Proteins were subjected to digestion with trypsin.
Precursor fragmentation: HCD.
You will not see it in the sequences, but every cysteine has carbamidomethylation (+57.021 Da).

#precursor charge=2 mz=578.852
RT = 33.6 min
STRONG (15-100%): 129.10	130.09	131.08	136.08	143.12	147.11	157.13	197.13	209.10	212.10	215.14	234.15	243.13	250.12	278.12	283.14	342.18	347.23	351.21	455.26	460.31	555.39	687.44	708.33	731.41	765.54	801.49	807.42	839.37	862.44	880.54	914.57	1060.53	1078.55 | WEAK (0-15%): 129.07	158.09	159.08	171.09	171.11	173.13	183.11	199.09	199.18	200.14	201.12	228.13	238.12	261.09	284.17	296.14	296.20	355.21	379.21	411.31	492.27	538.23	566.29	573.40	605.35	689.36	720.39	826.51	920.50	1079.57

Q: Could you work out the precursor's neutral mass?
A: 1155.689 Da. Working: subtract the proton mass 1.00728 from the m/z, then multiply by 2.

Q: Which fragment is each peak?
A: a(2) 215.14, y(1)-H2O 129.10, y(5)-H2O 555.39, y(7) 801.49, y(2) 234.15, y(1) 147.11, y(8) 914.57, y(3) 347.23, y(4) 460.31, b(2) 243.13, int(LNN) 342.18, y(6) 687.44, int(ILNN) 455.26, y(1)-NH3 130.09, b(5)-H2O 566.29, y(5) 573.40

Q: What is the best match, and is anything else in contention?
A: EILNNILLSK
Confidence in the match: almost certain, 99%

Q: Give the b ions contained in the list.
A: b2.